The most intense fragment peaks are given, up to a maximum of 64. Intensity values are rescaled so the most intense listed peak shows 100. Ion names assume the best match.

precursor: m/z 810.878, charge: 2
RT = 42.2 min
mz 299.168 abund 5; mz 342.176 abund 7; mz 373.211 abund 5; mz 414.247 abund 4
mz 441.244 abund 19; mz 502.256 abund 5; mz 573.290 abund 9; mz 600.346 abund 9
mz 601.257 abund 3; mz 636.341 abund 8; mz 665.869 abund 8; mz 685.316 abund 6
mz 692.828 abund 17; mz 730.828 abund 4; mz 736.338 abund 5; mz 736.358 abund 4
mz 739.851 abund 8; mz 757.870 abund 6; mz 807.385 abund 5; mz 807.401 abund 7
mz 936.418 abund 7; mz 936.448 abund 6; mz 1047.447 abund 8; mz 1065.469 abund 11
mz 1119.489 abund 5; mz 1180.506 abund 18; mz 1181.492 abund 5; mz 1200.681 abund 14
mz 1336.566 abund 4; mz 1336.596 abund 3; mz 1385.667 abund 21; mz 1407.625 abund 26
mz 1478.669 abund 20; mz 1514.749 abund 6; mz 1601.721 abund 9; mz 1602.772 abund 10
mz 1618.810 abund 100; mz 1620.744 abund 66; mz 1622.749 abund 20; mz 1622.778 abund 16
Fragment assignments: 373.211 -> y3 +EPK, 502.256 -> y4 +E, 573.290 -> y5 +A, 736.358 -> y6 +Y, 807.385 -> y7 +A, 936.418 -> y8 +E, 1065.469 -> y9 +E, 1180.506 -> y10 +D, 1336.596 -> y12 +GV, 1407.625 -> y13 +A, 1478.669 -> y14 +A, 342.176 -> b5, 441.244 -> b6 +V, 685.316 -> b8 +DE, 1119.489 -> b12, 1047.447 -> y9-H2O, 730.828 -> y14-H2O++, 1620.744 -> precursor
Proposed peptide: AAAAGVDEEAYAEEPK (99%)
Molecular formula: C69H105N17O28 | Calculated mass: 1619.7315 Da | Share of listed intensity explained: 44% | Bonds covered: 12 of 15 | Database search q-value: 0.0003 | Order not fixed by the main ion series: E14-K16

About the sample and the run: The protein sample was treated with trypsin for digestion. Tandem mass spectra were obtained on timsTOF HT.